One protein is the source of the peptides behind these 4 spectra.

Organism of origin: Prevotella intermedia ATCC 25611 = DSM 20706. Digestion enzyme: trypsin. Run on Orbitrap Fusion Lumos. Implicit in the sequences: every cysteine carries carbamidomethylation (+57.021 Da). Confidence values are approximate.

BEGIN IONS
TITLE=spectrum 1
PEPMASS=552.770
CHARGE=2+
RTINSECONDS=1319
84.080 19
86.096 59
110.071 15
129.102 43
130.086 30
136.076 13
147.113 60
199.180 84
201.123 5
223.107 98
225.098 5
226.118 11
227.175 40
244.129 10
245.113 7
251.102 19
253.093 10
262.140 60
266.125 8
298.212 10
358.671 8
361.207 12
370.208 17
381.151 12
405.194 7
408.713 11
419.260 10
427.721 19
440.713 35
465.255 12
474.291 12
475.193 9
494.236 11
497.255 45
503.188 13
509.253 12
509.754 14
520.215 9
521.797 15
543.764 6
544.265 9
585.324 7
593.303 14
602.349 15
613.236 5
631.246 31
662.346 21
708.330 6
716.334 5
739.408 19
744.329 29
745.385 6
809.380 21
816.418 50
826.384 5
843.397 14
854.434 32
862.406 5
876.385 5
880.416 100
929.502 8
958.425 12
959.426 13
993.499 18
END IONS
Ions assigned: y1+ +K at 147.11, y2+ +D at 262.14, y3+ +V at 361.21, y4+ +L at 474.29, y5+ +Q at 602.35, y6+ +H at 739.41, y6++ at 370.21, y7+ +D at 854.43, y7++ at 427.72, y8++ +Y at 509.25, b2+ +SY at 251.10, b4+ +DH at 503.19, b5+ +Q at 631.25, b6+ +L at 744.33, b7+ +V at 843.40, b8+ +D at 958.43, y1-H2O+ at 129.10, y1-NH3+ at 130.09, y2-H2O+ at 244.13, y2-NH3+ at 245.11, y5-NH3+ at 585.32, b5-H2O+ at 613.24, a2+ at 223.11, a4+ at 475.19, a6+ at 716.33, parent-H2O++ at 543.76, DH-CO internal at 225.10, DH internal at 253.09, HQ internal at 266.13, DHQ internal at 381.15, DHQL internal at 494.24, immonium K-NH3 at 84.08, immonium L/I at 86.10, immonium H at 110.07, immonium Y at 136.08, y8++ M+1 at 509.75, b8+ M+1 at 959.43
Match: SYDHQLVDK (prob. 99%)

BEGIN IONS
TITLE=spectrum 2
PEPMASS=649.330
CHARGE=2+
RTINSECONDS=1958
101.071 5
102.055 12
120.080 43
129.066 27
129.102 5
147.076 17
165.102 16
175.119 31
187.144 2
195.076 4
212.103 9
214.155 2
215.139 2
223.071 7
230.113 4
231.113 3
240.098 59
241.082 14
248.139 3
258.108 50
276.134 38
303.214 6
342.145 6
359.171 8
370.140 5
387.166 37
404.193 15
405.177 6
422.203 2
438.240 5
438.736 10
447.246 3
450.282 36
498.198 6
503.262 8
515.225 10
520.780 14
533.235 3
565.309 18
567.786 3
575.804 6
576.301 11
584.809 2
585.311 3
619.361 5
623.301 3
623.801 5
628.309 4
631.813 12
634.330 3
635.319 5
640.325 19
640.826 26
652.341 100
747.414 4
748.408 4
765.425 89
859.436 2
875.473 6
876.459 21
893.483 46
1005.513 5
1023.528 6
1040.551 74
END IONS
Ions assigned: y1+ +R at 175.12, y2+ +K at 303.21, y3+ +F at 450.28, y4+ +D at 565.31, y5+ +S at 652.34, y6+ +L at 765.43, y7+ +Q at 893.48, y7++ at 447.25, y8+ +F at 1040.55, y8++ at 520.78, y9++ +Q at 584.81, b2+ +EQ at 258.11, b3+ +F at 405.18, b4+ +Q at 533.24, y5-H2O+ at 634.33, y5-NH3+ at 635.32, y6-H2O+ at 747.41, y7-H2O+ at 875.47, y7-NH3+ at 876.46, y7-H2O++ at 438.24, y7-NH3++ at 438.74, y8-NH3+ at 1023.53, y9-H2O++ at 575.80, y9-NH3++ at 576.30, b2-H2O+ at 240.10, b2-NH3+ at 241.08, b3-H2O+ at 387.17, b4-H2O+ at 515.23, b5-H2O+ at 628.31, a1+ at 102.06, a2+ at 230.11, parent-H2O++ at 640.33, QF-CO internal at 248.14, QF internal at 276.13, QFQ internal at 404.19, immonium Q at 101.07, immonium F at 120.08, y9++ M+1 at 585.31, parent-H2O++ M+1 at 640.83
Match: EQFQLSDFKR (prob. 99%)

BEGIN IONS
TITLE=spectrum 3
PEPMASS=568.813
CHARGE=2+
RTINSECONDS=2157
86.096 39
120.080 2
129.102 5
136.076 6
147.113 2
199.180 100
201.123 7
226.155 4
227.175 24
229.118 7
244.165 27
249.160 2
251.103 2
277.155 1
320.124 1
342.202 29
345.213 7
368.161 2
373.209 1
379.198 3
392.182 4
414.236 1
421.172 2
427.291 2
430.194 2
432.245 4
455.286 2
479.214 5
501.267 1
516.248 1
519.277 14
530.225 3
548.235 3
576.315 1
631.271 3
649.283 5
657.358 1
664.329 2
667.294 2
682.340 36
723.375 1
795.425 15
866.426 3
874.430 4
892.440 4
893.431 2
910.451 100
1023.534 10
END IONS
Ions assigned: y1+ +K at 147.11, y2+ +P at 244.17, y3+ +T at 345.21, y4+ +S at 432.25, y5+ +S at 519.28, y6+ +Y at 682.34, y7+ +I at 795.43, y8+ +D at 910.45, y9+ +I at 1023.53, b2+ +LI at 227.18, b3+ +D at 342.20, b4+ +I at 455.29, y1-H2O+ at 129.10, y2-H2O+ at 226.16, y4-H2O+ at 414.24, y5-H2O+ at 501.27, y6-H2O+ at 664.33, y8-H2O+ at 892.44, y8-NH3+ at 893.43, a2+ at 199.18, a4+ at 427.29, ID-CO internal at 201.12, ID internal at 229.12, IY-CO internal at 249.16, YS internal at 251.10, IY internal at 277.16, DIY internal at 392.18, DIYS internal at 479.21, immonium L/I at 86.10, immonium Y at 136.08
Match: LIDIYSSTPK (prob. 99%)

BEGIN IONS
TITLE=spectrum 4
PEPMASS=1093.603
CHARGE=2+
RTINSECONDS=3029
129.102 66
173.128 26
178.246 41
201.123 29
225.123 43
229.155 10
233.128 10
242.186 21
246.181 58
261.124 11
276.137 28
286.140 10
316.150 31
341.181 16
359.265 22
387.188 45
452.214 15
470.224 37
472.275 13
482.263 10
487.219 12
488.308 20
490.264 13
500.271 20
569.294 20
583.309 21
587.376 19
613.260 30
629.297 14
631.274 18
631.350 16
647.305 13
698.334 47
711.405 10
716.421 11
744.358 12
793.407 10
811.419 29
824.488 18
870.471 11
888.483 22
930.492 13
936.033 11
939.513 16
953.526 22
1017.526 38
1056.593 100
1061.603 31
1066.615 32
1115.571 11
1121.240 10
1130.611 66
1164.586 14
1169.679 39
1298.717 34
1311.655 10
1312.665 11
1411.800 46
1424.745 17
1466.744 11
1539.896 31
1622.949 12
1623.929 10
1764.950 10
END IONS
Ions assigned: y2+ +KV at 246.18, y3+ +I at 359.27, y4+ +E at 488.31, y5+ +V at 587.38, y6+ +E at 716.42, y10+ at 1056.59, y11+ +L at 1169.68, y12+ +E at 1298.72, y13+ +L at 1411.80, y14+ +K at 1539.90, y17++ +ALM(+15.99) at 936.03, b2+ +TV at 201.12, b3+ +D at 316.15, b4+ +A at 387.19, b5+ +L at 500.27, b6+ +M(+15.99) at 647.31, b8+ +KL at 888.48, b9+ +E at 1017.53, b10+ +L at 1130.61, y2-NH3+ at 229.16, b5-H2O+ at 482.26, b6-CH4SO+ at 583.31, b6-H2O+ at 629.30, b7-CH4SO+ at 711.41, b8-CH4SO+ at 824.49, b8-H2O+ at 870.47, b9-CH4SO+ at 953.53, b10-CH4SO+ at 1066.62, a2+ at 173.13, a5+ at 472.28, parent-CH4SO++ at 1061.60, KL internal at 242.19, M(+15.99)K internal at 276.14, VDA internal at 286.14, PSGV internal at 341.18, PSGVE internal at 470.22, PSGVEV internal at 569.29
Match: TVDALM(+15.99)KLELPSGVEVEIKV (prob. 99%)

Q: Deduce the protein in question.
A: Small ribosomal subunit protein uS10 (rpsJ, A0A0H5B636).

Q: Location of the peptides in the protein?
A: SYDHQLVDK (11-19), EQFQLSDFKR (62-71), LIDIYSSTPK (72-81), TVDALMKLELPSGVEVEIKV (82-101).

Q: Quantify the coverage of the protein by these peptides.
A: Out of 101 residues, 49; that is 49%.